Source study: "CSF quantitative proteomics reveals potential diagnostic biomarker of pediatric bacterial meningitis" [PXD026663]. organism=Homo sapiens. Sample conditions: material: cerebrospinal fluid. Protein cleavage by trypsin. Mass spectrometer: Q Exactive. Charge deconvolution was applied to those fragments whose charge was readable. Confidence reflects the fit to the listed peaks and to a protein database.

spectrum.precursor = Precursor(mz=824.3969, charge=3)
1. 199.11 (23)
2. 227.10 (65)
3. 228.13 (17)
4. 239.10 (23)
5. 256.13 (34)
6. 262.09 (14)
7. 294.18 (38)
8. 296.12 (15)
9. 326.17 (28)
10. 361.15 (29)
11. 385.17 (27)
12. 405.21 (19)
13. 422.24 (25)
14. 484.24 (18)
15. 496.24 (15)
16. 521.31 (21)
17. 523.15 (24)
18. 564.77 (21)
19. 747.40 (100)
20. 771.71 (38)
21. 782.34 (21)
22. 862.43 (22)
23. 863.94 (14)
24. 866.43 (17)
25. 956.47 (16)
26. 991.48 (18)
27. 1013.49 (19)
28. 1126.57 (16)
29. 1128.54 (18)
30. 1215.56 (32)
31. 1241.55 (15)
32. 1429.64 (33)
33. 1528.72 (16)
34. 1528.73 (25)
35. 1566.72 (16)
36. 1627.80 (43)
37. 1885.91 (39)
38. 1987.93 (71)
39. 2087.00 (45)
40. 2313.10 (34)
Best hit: (cam)-TPEVTC(cam)VVVDVSHEDPEVQFK [tentative]; TPE(cam)VTC(cam)VVVDVSHEDPEVQFK [doubtful]
The site of the modification is ambiguous.
Source protein: Immunoglobulin heavy constant gamma 3 (IGHG3, P01860)
Residues: 186-206
Neutral mass: 2470.169 Da
Assignments (top candidate):
mz,ion
199.11,int(PE-28)
227.10,int(PE)
228.13,a2
256.13,b2
262.09,int(TC(cam))
294.18,y2
326.17,int(PEV)
361.15,int(VTC(cam))
385.17,b3
405.21,y3-17
422.24,y3
484.24,b4
496.24,y8^2
521.31,y4
564.77,y9^2
747.40,y6
771.71,y20^3
862.43,y7
863.94,y15^2
991.48,y8
1128.54,y9
1215.56,y10
1429.64,y12
1528.72,y13
1627.80,y14
1987.93,y17
2087.00,y18
2313.10,y20